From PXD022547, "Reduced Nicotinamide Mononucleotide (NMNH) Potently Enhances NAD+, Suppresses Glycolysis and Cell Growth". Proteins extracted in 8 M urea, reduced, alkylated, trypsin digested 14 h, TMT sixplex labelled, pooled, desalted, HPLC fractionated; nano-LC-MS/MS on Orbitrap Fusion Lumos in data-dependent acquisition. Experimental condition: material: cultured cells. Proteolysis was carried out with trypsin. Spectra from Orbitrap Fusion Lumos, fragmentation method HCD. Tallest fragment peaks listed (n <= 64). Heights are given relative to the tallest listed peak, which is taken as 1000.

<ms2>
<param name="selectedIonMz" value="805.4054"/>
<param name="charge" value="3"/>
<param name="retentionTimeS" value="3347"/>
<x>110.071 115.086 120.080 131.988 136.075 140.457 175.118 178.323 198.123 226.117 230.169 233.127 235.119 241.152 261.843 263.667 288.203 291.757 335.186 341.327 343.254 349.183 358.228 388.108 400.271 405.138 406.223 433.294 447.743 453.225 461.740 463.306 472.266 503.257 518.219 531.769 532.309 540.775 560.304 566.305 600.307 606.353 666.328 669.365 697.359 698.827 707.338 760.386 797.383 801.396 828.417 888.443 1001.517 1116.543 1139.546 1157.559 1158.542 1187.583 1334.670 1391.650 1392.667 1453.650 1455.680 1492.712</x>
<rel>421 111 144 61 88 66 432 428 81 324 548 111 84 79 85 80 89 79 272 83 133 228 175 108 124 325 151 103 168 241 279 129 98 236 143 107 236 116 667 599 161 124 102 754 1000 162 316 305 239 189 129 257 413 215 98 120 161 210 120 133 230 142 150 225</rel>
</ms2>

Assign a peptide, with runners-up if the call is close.
  (tmt)-LGC(cam)HPQTGFADIQGHPFFR, 0.99

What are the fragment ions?
y1 = 175.12; y4 = 566.31; y6 = 760.39; y7 = 888.44; y8 = 1001.52; y9 = 1116.54; y10 = 1187.58; y11 = 1334.67; y13 = 1492.71; b1 = 343.25; b2 = 400.27; b3 = 560.30; b4 = 697.36; b4^2 = 349.18; b6^2 = 461.74; b8^2 = 540.78; b11^2 = 707.34; b6-17^2 = 453.23; b7-18^2 = 503.26; b8-18^2 = 531.77; b11-17^2 = 698.83; a3 = 532.31; a4 = 669.37; int(PQ-28) = 198.12; int(PQ) = 226.12; int(HP) = 235.12; H immonium = 110.07; F immonium = 120.08; tag ion = 230.17

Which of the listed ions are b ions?
b1, b2, b3, b4, b6, b8 and b11.

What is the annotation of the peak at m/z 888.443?
What appears at m/z 888.443 is y7, namely the last 7 residues (QGHPFFR), charge 1+.

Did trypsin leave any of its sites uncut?
No.

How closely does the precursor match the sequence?
Since the calculated m/z is 805.4057, the error works out to -0.4 ppm.